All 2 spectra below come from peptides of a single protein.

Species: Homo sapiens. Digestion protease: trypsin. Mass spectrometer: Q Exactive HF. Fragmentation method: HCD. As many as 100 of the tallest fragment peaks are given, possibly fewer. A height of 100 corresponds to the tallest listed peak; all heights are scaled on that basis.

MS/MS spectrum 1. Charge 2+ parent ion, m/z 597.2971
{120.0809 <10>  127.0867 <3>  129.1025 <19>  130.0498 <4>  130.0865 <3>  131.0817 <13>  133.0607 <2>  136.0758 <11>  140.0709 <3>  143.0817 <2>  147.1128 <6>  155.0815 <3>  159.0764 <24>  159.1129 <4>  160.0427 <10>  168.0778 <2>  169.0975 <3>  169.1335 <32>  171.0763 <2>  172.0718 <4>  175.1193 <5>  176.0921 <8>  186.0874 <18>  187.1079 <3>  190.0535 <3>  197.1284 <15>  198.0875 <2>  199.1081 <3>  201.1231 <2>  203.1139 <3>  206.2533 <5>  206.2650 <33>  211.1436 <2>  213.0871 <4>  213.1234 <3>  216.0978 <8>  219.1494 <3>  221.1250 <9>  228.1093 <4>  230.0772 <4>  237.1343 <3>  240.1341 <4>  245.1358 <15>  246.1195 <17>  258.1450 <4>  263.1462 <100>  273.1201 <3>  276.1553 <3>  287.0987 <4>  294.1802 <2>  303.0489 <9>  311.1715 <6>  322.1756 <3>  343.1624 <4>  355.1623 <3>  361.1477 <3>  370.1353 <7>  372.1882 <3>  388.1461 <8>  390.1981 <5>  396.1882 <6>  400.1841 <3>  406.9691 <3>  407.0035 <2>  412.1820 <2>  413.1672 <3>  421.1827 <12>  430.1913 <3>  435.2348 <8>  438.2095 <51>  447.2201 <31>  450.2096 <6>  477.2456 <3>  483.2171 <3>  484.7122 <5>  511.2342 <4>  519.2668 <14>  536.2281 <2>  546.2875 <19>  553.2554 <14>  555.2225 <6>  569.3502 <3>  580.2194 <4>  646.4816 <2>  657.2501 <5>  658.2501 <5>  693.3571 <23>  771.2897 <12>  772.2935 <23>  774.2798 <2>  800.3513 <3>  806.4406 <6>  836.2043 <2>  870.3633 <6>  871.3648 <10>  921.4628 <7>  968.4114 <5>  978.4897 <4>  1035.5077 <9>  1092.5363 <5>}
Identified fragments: 147.11 = y1 +K, 276.16 = y2 +E, 390.20 = y3 +N, 447.22 = y4 +G, 546.29 = y5 +V, 693.36 = y6 +F, 806.44 = y7 +L, 921.46 = y8 +D, 978.49 = y9 +G, 1035.51 = y10 +G, 1092.54 = y11 +G, 159.08 = b2 +TG, 216.10 = b3 +G, 273.12 = b4 +G, 388.15 = b5 +D, 129.10 = y1-H2O, 130.09 = y1-NH3, 258.15 = y2-H2O, 372.19 = y3-H2O, 430.19 = y4-NH3, 198.09 = b3-H2O, 370.14 = b5-H2O, 483.22 = b6-H2O, 131.08 = a2, 172.07 = internal GGG, 230.08 = internal GGD, 287.10 = internal GGGD, 343.16 = internal GGDL, 400.18 = internal VGNE, 120.08 = immonium F
Suggested sequence: TGGGDLFVGNEK, 0.99

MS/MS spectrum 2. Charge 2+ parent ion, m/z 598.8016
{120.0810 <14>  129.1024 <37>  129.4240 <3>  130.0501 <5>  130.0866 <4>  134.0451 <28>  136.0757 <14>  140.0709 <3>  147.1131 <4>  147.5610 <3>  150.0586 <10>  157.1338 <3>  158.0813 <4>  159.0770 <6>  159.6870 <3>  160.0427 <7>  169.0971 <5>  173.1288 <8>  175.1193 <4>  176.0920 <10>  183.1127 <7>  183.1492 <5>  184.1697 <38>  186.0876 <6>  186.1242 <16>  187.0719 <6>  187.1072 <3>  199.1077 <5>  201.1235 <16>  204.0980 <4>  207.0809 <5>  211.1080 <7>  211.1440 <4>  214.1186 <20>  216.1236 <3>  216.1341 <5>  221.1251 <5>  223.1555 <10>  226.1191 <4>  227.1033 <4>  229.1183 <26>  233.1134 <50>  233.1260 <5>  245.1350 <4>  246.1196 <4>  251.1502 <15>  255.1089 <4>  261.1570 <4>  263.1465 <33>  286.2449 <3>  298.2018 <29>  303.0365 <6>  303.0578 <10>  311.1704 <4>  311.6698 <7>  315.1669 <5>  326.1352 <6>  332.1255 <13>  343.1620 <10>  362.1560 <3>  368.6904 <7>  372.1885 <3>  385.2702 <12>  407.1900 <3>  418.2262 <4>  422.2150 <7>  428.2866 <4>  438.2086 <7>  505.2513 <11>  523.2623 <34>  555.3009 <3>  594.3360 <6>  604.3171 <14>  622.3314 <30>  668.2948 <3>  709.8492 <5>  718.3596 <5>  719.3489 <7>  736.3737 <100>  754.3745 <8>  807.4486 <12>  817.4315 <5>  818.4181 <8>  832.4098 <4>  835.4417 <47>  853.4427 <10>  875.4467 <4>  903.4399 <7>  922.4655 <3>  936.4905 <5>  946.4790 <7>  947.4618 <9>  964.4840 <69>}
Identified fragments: 134.05 = y1 +D, 233.11 = y2 +V, 362.16 = y3 +E, 251.15 = b2 +HL, 422.22 = b4 +GN, 523.26 = b5 +T, 622.33 = b6 +V, 311.67 = b6++, 736.37 = b7 +N, 368.69 = b7++, 835.44 = b8 +V, 418.23 = b8++, 964.48 = b9 +E, 505.25 = b5-H2O, 604.32 = b6-H2O, 718.36 = b7-H2O, 719.35 = b7-NH3, 817.43 = b8-H2O, 818.42 = b8-NH3, 946.48 = b9-H2O, 947.46 = b9-NH3, 223.16 = a2, 594.34 = a6, 807.45 = a8, 936.49 = a9, 173.13 = internal TV-CO, 183.11 = internal TV-H2O, 186.12 = internal VN-CO, 201.12 = internal TV, 211.11 = internal VE-H2O, 214.12 = internal VN, 229.12 = internal VE, 315.17 = internal NTV, 343.16 = internal NVE, 372.19 = internal GNTV
Suggested sequence: HLGNTVNVEVD, 0.99

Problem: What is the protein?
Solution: Keratin, type I cytoskeletal 20 (KRT20, P35900).

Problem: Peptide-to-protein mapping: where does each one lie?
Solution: TGGGDLFVGNEK (60-71), HLGNTVNVEVD (218-228).

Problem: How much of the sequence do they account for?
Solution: The covered part amounts to 23 of 424 residues (5%).